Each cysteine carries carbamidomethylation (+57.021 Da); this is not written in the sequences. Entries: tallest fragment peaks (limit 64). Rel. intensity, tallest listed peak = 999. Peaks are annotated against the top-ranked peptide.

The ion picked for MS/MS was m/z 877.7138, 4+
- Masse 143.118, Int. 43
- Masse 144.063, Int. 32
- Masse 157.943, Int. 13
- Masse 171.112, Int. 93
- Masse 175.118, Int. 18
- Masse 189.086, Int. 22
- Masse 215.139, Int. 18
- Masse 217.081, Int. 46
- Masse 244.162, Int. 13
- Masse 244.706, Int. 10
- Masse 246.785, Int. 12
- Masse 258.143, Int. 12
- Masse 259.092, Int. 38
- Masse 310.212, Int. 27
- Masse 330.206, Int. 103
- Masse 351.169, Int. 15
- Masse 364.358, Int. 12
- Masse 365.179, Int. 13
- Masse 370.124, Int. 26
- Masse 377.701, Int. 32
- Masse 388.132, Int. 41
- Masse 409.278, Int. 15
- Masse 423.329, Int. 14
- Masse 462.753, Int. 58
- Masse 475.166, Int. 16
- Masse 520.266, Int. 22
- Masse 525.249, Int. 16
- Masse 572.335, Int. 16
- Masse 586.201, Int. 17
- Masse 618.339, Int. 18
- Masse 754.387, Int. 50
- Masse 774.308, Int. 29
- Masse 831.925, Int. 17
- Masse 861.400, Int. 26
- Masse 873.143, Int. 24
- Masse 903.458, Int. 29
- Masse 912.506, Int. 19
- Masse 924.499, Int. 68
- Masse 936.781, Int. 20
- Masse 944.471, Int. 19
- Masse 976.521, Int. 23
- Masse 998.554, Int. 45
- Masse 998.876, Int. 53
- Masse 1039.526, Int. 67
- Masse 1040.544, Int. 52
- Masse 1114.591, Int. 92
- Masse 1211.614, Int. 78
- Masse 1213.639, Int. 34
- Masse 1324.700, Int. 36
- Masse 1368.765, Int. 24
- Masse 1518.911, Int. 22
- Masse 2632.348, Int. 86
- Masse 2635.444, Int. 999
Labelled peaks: y1 +R = 175.118, y6 = 754.387, y6++ = 377.701, y8 +GL = 924.499, y8++ = 462.753, y9 +N[Deamidated] = 1039.526, y9++ = 520.266, y11 +TA = 1211.614, y12 +L = 1324.700, y24 = 2635.444, b2 +VA = 171.112, b3 +S = 258.143, b7 = 774.308, y17-NH3++ = 903.458, a2 = 143.118, int SE-CO = 189.086, int LT = 215.139, int SE = 217.081, int EE = 259.092, int VPL = 310.212, int EEE-H2O = 370.124, int EEE = 388.132, int VPLV = 409.278, int SEEE = 475.166
Candidate sequences:
#1 VASEEEEVPLVVYLKENAALLTAN[Deamidated]GLHLSQNR - 90%
PTMs: deamidation on N24
Monoisotopic mass: 3506.8257 Da
Precursor error: +0.1 ppm
Source protein: Synaptopodin (SYNPO, Q8N3V7)
Position in protein: 261-292
Organism: Homo sapiens
Residues whose order the peaks leave open: V1-A2, P9-L20, T22-A23, G25-L26, H27-N31

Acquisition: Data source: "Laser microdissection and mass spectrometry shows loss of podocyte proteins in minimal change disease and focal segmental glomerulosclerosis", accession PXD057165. The analysed material came from Homo sapiens. Observational proteomic study comparing podocyte proteins in laser-microdissected glomeruli from kidney biopsies of adults with minimal change disease and primary focal segmental glomerulosclerosis against membranous nephropathy (proteinuric control) and time-zero kidney transplant biopsies (nonproteinuric control). Each case was processed and analysed separately by label-free LC-MS/MS. Conditions of this sample: material: kidney glomeruli (laser-microdissected, FFPE biopsy); clinical group: minimal change disease. The peptides come from proteins digested with trypsin. The instrument in this experiment was Q Exactive.